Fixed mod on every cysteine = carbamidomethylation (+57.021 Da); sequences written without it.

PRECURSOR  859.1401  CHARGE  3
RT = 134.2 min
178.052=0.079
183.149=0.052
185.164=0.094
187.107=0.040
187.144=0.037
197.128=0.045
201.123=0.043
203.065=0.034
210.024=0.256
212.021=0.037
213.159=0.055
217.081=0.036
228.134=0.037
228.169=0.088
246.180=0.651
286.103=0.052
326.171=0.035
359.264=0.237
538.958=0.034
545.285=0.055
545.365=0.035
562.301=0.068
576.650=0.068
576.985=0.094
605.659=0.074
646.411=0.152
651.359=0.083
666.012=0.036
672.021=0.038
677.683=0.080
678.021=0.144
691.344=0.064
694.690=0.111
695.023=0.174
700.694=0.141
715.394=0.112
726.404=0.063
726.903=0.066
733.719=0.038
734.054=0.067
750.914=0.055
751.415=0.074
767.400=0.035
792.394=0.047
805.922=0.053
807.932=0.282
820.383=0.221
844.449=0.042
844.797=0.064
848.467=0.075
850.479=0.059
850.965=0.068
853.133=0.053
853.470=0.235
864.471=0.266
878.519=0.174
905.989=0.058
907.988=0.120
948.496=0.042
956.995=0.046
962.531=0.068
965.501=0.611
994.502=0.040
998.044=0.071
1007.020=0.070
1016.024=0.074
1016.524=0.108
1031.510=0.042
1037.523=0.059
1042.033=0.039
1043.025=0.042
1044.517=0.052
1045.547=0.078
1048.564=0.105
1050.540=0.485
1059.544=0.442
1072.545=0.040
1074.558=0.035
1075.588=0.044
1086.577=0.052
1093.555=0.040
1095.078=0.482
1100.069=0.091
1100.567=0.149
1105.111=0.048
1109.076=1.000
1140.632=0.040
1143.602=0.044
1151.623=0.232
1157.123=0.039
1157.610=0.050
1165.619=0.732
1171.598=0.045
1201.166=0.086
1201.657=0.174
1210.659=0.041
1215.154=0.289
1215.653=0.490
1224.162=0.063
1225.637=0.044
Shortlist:
1. RLYQ(+0.98)EEIRVLQANISDTSVIVK [95%]
Mods: deamidation on Q4
Monoisotopic mass: 2574.4017 Da
Explained intensity: 67%
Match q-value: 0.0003
Measured neutral mass: 2574.398 Da
Stretches of unproven order: R1-Q4, I7-R8, V9-L10
Identified fragments: int(VL-28) (185.164), int(SV) (187.107), int(IS) (201.123), int(SD) (203.065), int(VL) (213.159), int(DT) (217.081), int(NI) (228.134), y2-18 (228.169), y2 (246.180), y3 (359.264), b8(2+) (545.285), y5 (545.365), b4 (562.301), y6 (646.411), b10(2+) (651.359), b5 (691.344), b11(2+) (715.394), b12(2+) (750.914), b12(2+) 13C (751.415), b13(2+) (807.932), b6 (820.383), y8 (848.467), parent-18(3+) (853.133), parent-17(3+) (853.470), b14(2+) (864.471), y16(2+) (878.519), b15(2+) (907.988), b16-17(2+) (956.995), b16(2+) (965.501), b17-18(2+) (1007.020), b17(2+) (1016.024), b17(2+) 13C (1016.524), b18-18(2+) (1050.540), b18(2+) (1059.544), b8-17 (1072.545), y10 (1075.588), b19-18(2+) (1100.069), b19-17(2+) (1100.567), b19(2+) (1109.076), b20(2+) (1165.619), b9-17 (1171.598), y21-17(2+) (1201.657), b21(2+) (1215.154), b21(2+) 13C (1215.653)

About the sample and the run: Species listed for the study: Homo sapiens and Mus musculus. Proteins were cut into peptides with trypsin. The instrument used was Q Exactive.